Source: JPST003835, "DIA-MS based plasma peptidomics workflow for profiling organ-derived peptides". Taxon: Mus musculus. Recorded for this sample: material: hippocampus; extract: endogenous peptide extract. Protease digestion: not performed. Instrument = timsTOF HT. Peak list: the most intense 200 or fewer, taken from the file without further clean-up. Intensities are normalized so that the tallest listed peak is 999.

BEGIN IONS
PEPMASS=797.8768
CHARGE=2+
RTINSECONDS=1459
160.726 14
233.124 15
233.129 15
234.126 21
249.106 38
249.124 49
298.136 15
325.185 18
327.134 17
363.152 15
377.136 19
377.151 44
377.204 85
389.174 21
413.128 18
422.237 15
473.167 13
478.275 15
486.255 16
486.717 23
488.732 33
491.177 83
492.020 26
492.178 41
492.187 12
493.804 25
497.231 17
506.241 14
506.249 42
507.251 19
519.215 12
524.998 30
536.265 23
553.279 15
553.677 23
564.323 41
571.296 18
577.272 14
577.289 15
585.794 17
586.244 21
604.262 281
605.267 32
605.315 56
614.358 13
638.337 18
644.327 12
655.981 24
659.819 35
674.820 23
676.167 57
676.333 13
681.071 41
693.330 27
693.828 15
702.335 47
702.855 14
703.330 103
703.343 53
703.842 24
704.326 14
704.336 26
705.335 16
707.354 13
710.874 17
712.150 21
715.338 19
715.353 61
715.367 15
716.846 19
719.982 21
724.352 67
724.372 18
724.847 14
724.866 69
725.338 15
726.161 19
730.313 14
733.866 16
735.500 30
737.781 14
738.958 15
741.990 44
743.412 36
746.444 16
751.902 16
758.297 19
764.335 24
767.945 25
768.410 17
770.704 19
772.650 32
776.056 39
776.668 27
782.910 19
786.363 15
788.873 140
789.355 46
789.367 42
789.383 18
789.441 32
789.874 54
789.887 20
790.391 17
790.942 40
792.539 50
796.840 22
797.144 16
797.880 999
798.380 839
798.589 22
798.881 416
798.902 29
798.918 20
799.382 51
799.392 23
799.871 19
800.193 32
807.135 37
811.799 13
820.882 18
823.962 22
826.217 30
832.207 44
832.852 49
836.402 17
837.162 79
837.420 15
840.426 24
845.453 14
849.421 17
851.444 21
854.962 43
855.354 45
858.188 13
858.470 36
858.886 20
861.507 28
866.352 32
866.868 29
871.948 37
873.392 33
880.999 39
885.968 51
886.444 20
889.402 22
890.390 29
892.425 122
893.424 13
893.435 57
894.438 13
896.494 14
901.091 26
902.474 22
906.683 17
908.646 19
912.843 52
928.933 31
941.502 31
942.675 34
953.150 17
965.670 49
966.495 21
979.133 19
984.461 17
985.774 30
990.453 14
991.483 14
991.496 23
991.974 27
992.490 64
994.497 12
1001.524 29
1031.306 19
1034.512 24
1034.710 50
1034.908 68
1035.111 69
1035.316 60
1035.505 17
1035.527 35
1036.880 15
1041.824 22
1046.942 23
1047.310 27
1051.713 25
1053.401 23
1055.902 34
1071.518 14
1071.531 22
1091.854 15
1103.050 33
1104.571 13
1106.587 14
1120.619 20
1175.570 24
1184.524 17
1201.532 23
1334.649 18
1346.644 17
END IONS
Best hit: PYDDIVGETVEKTE
Confidence: 0.99
Mods: none | Mass error: -1.2 ppm | Explained intensity: 46% | Bonds covered: 9 of 13 | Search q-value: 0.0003 | Source protein: Microtubule-associated protein 4 (Map4, P27546) | Residues: 33-46 | Observed mass: 1593.739 Da | Order not fixed by the main ion series: P1-D4, G7-E8
Peaks accounted for: y(2) at 249.11, y(3) at 377.20, y(4) at 506.25, y(5) at 605.32, y(8) at 892.43, y(9) at 991.50, y(10) at 1104.57, b(4) at 491.18, b(5) at 604.26, b(6) at 703.33, b(8) at 889.40, b(12) at 1346.64, b(13)^2 at 724.35, b(4)-H2O at 473.17, b(13)-H2O^2 at 715.35, a(2) at 233.13, precursor-H2O^2 at 788.87, precursor^2 at 797.88, b(4) iso1 at 492.18, y(4) iso1 at 507.25, b(5) iso1 at 605.27, precursor-H2O^2 iso1 at 789.37, precursor-H2O^2 iso2 at 789.87, precursor^2 iso1 at 798.38, precursor^2 iso2 at 798.88, precursor^2 iso3 at 799.38, y(8) iso1 at 893.42, y(8) iso1 at 893.44, y(8) iso2 at 894.44